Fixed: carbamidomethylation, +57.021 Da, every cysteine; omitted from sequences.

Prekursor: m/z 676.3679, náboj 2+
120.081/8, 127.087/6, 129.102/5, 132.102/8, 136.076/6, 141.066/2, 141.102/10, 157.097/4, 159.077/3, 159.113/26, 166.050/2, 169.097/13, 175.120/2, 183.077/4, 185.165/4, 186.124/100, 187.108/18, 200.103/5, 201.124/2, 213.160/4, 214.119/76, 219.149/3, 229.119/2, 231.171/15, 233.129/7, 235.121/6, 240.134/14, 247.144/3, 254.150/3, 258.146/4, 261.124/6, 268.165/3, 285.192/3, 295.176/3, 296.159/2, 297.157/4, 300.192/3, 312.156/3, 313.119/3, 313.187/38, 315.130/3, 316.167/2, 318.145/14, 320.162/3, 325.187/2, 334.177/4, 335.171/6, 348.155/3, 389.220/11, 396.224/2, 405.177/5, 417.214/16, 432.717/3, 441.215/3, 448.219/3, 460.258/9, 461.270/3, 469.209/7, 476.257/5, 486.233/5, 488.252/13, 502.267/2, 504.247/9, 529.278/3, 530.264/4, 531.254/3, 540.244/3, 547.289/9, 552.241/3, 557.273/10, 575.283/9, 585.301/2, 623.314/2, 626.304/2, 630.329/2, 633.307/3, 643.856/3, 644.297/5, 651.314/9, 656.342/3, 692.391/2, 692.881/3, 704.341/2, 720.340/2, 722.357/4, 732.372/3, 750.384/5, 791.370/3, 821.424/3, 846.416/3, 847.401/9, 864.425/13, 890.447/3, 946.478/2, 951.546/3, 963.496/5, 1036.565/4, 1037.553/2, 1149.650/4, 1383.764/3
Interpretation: NVVFSPYGVASVL
ID confidence: very strong
Other candidates: nothing close
Mods: none
Chemical formula: C64H98N14O18
Error: +2.1 ppm
Intensity explained: 69%
Assignments: 120.081 = immonium F | 129.102 = int GV-CO | 132.102 = y1 | 136.076 = immonium Y | 141.066 = int AS-H2O | 157.097 = int GV | 159.077 = int AS | 159.113 = int SV-CO | 169.097 = int SV-H2O | 186.124 = a2 | 187.108 = int SV | 213.160 = y2-H2O | 214.119 = b2 | 219.149 = int VF-CO | 231.171 = y2 | 233.129 = int PY-CO | 240.134 = int VAS-H2O | 247.144 = int VF | 258.146 = int VAS | 261.124 = int PY | 285.192 = a3 | 295.176 = b3-H2O | 296.159 = b3-NH3 | 300.192 = y3-H2O | 313.187 = b3 | 316.167 = int VFS-H2O | 318.145 = int PYG | 320.162 = int YGV | 334.177 = int VFS | 348.155 = int SPY | 405.177 = int SPYG | 417.214 = int PYGV | 460.258 = b4 | 488.252 = int PYGVA | 529.278 = b5-H2O | 530.264 = b5-NH3 | 547.289 = b5 | 575.283 = int PYGVAS | 846.416 = b8-H2O | 847.401 = b8-NH3 | 864.425 = b8 | 963.496 = b9

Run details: Sample origin: Homo sapiens. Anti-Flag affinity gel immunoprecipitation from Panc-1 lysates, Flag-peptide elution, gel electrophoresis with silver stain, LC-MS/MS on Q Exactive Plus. The sample: strain: Panc-1; material: pancreatic ductal adenocarcinoma cells; treatment: pull-down with bait Flag-PAI-1; extract: anti-Flag immunoprecipitate. Protease used: trypsin. Mass spectrometer: Q Exactive Plus. Fragmentation method: HCD.